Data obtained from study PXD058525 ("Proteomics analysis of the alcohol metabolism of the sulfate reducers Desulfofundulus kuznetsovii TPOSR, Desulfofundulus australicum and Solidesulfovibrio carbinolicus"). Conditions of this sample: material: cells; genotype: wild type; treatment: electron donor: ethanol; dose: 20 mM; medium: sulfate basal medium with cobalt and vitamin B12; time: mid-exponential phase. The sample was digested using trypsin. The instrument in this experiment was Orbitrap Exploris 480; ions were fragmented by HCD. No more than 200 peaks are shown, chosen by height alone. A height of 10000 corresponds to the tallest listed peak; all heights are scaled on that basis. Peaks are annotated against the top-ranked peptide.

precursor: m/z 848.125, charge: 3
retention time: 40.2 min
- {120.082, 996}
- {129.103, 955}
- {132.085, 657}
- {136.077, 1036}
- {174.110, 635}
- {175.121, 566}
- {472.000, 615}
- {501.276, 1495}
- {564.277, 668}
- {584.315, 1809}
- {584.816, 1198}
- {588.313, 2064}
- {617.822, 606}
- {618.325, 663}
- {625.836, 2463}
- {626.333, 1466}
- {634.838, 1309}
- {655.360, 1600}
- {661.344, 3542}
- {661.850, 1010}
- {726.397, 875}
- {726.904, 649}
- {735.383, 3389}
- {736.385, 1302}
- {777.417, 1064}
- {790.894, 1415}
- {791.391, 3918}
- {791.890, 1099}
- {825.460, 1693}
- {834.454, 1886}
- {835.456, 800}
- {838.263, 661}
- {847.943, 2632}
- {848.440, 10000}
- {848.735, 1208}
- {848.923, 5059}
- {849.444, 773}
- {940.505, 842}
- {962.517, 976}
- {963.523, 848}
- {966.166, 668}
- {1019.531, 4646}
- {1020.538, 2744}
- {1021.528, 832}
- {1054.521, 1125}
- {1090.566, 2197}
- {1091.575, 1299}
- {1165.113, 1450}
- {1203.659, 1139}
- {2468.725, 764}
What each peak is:
- imm(F), 120.082
- y1, 175.121
- y5, 501.276
- b12²⁺, 584.315
- b12²⁺+i, 584.816
- y6, 588.313
- b13-H2O²⁺, 625.836
- b13-H2O²⁺+i, 626.333
- b13²⁺, 634.838
- b7, 655.360
- b14-H2O²⁺, 661.344
- b14-H2O²⁺+i, 661.850
- b8, 726.397
- y7, 735.383
- y7+i, 736.385
- b9, 825.460
- y8, 834.454
- y8+i, 835.456
- b10, 940.505
- y9, 962.517
- y9+i, 963.523
- y10, 1019.531
- y10+i, 1020.538
- b21²⁺, 1021.528
- b11, 1054.521
- y11, 1090.566
- y11+i, 1091.575
- y12, 1203.659
Candidate peptides:
#1 RAEAAGVAVDNLTALAGQVFSPAGTR (confidence 99%)
Modifications: none
Chemical formula: C109H180N34O36
Intensity explained: 55%
Bonds covered: 16 of 25
Protein match: Methyltransferase type 11 (C3Y92_16485, A0A4V0YR67)
Location: 280-305
Order taken from the database: R1-V7, P22-T25